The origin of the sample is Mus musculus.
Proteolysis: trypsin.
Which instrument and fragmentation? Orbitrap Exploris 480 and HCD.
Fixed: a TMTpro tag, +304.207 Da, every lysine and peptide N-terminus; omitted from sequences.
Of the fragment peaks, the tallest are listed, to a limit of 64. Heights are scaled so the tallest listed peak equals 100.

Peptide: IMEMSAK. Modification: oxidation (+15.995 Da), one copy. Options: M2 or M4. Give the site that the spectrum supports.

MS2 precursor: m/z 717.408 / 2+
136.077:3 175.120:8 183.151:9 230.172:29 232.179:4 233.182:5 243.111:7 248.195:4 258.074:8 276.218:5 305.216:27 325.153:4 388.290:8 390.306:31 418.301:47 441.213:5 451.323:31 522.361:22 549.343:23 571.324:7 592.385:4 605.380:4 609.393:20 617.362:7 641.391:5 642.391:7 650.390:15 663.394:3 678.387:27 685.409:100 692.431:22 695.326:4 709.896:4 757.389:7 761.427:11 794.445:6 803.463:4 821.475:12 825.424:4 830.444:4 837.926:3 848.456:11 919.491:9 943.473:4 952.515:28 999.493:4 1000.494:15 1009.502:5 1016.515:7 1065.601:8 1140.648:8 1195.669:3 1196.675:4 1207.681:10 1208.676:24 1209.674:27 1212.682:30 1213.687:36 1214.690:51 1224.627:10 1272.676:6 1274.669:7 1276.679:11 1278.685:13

The modified residue is M4: IMEM[Oxidation]SAK. b2 at 549.343 and b3 at 678.387 can be explained by M4 but not by M2.

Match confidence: near certain, 99%
Interpreted peaks: {"685.409": "parent-CH4SO++", "418.301": "b1", "451.323": "y1", "390.306": "a1", "952.515": "y6-CH4SO", "678.387": "b3", "305.216": "tag ion", "549.343": "b2", "522.361": "y2", "692.431": "y4-CH4SO", "609.393": "y3", "650.390": "a3", "821.475": "y5-CH4SO", "848.456": "b5-CH4SO", "761.427": "b4-CH4SO", "919.491": "b6-CH4SO", "1016.515": "y6", "999.493": "y6-NH3", "825.424": "b4"}